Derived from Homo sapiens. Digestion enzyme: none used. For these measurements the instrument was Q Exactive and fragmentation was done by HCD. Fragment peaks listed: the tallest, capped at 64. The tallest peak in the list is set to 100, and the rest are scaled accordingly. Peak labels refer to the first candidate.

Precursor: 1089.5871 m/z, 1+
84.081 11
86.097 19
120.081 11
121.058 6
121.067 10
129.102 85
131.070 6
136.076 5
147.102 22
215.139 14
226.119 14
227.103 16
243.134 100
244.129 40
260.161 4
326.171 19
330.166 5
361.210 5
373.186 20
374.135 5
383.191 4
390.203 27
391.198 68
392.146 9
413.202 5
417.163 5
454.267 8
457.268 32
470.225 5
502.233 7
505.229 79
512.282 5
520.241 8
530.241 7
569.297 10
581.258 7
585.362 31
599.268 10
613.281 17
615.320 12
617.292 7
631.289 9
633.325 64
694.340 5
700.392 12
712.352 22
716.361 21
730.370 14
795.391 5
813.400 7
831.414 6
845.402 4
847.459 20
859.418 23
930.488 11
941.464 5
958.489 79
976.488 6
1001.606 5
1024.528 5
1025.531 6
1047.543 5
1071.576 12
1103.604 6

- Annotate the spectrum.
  {"457.268": "y(4)+", "585.362": "y(5)+ +K", "700.392": "y(6)+ +D", "847.459": "y(7)+ +F", "976.488": "y(8)+ +E", "243.134": "b(2)+ +IE", "390.203": "b(3)+ +F", "505.229": "b(4)+ +D", "633.325": "b(5)+ +K", "730.370": "b(6)+ +P", "859.418": "b(7)+ +E", "958.489": "b(8)+ +V", "615.320": "b(5)-H2O+", "941.464": "b(8)-NH3+", "215.139": "a(2)+", "930.488": "a(8)+", "1071.576": "p-H2O+", "227.103": "int(PE)", "244.129": "int(DK)", "326.171": "int(PEV)", "374.135": "int(EFD-H2O)", "391.198": "int(FDK)", "392.146": "int(EFD)", "454.267": "int(KPEV)", "470.225": "int(DKPE)", "520.241": "int(EFDK)", "84.081": "Imm-K-NH3", "86.097": "Imm-L/I", "120.081": "Imm-F"}

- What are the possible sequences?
  IEFDKPEVL
Confidence: 99%